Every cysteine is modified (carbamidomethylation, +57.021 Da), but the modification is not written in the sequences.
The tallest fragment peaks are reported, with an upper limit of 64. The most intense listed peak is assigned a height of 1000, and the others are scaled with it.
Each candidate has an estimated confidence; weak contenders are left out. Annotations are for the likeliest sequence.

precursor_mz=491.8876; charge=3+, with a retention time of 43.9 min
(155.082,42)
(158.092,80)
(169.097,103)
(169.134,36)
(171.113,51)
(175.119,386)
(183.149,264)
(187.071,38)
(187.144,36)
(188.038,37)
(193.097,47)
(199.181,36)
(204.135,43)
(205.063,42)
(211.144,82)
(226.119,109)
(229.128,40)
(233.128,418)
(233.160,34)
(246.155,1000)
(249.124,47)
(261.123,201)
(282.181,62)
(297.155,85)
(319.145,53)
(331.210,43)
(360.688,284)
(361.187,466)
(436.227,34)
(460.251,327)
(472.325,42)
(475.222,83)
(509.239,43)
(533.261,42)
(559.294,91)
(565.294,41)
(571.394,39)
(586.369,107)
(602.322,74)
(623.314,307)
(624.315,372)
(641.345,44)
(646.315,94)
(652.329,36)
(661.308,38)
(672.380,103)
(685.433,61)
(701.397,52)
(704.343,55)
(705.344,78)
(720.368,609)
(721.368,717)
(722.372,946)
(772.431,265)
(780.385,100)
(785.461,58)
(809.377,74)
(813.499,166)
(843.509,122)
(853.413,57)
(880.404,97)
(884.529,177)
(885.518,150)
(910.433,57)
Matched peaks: 175.119: y1 +R, 331.210: y3 +GV, 460.251: y4 +E, 646.315: y6 +GE, 809.377: y7 +Y, 509.239: y9²⁺ +HA, 158.092: y1-NH3
Matches: {"FGDHHAYGEEGVR": 0.85}
Calculated mass: 1472.6433 Da
Mass error: -1.6 ppm
Share of listed intensity explained: 11%
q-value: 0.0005
Precursor neutral mass: 1472.641 Da
Peptide ends: one end was not made by the enzyme
Order not shown by the fragments: F1-H4, H5-A6, G8-E9, G11-V12

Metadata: Sample: Cupriavidus metallidurans CH34. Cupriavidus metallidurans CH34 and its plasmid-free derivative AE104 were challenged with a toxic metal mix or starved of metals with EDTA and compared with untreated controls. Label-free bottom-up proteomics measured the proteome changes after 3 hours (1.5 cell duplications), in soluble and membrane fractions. Protease: trypsin. Measured on Orbitrap Exploris 480 (HCD).